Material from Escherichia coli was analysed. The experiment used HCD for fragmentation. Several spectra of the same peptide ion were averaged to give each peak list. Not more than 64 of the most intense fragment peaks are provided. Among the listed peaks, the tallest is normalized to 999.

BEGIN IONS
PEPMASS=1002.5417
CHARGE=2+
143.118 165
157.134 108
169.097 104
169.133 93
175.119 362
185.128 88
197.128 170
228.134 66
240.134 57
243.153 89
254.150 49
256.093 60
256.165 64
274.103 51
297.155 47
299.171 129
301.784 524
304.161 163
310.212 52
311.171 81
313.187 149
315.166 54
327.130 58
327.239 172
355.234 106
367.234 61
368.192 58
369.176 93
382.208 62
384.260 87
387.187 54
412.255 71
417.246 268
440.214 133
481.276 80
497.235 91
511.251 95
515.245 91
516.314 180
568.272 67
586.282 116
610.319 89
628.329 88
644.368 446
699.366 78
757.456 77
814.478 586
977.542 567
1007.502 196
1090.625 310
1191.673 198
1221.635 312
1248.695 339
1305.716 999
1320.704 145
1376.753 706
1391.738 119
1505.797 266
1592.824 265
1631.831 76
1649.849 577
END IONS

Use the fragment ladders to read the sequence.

From precursor m/z 1002.5417 and charge 2+, the neutral mass comes to 2003.069 Da.

y series (read from the C-terminus; start 19.018, water plus a proton):
y1 175.119: +156.101 = R
y2 304.161: +129.042 = E
y3 417.246: +113.085 = L/I
y4 516.314: +99.068 = V
y5 644.368: +128.054 = Q
y6 757.456: +113.088 = L/I
y7 814.478: +57.022 = G
y8 977.542: +163.064 = Y
y9 1090.625: +113.083 = L/I
y10 1191.673: +101.048 = T
y11 1248.695: +57.022 = G
y12 1305.716: +57.021 = G
y13 1376.753: +71.037 = A
y14 1505.797: +129.044 = E
y15 1592.824: +87.027 = S
y16 1649.849: +57.025 = G
What is left from the last y ion to MH+: 354.23 = unidentified residues

From the N-terminus, the b series, with one proton (1.007) as its origin:
b ion 355.234: +354.227 = unidentified residues
b ion 412.255: +57.021 = G
b ion 628.329: +216.074 = a gap consistent with C + L/I, or D + T, or E + S
b ion 699.366: +71.037 = A

Reading, N- to C-terminus: [354.227 Da]GSEAGGTLYGLQVLER (unresolved stretches are given as masses). L is written for L/I.

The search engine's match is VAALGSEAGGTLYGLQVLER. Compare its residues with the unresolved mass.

Gap 354.227 -> VAAL (354.227)
The whole peptide comes to 2003.069 Da, against 2003.069 measured.

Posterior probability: 0.99
Matched peaks:
| m/z | ion |
|---|---|
| 143.12 | a2 |
| 157.13 | internal AL-CO |
| 175.12 | y1 |
| 185.13 | internal AL |
| 228.13 | internal QV |
| 256.09 | internal GSE-H2O |
| 256.17 | internal AAL |
| 274.10 | internal GSE |
| 299.17 | internal GLQ |
| 304.16 | y2 |
| 313.19 | internal AALG |
| 327.24 | a4 |
| 355.23 | b4 |
| 384.26 | a5 |
| 387.19 | internal LGSE |
| 412.26 | b5 |
| 417.25 | y3 |
| 481.28 | b6-H2O |
| 516.31 | y4 |
| 610.32 | b7-H2O |
| 628.33 | b7 |
| 644.37 | y5 |
| 699.37 | b8 |
| 757.46 | y6 |
| 814.48 | y7 |
| 977.54 | y8 |
| 1090.63 | y9 |
| 1191.67 | y10 |
| 1248.70 | y11 |
| 1305.72 | y12 |
| 1376.75 | y13 |
| 1505.80 | y14 |
| 1592.82 | y15 |
| 1631.83 | y16-H2O |
| 1649.85 | y16 |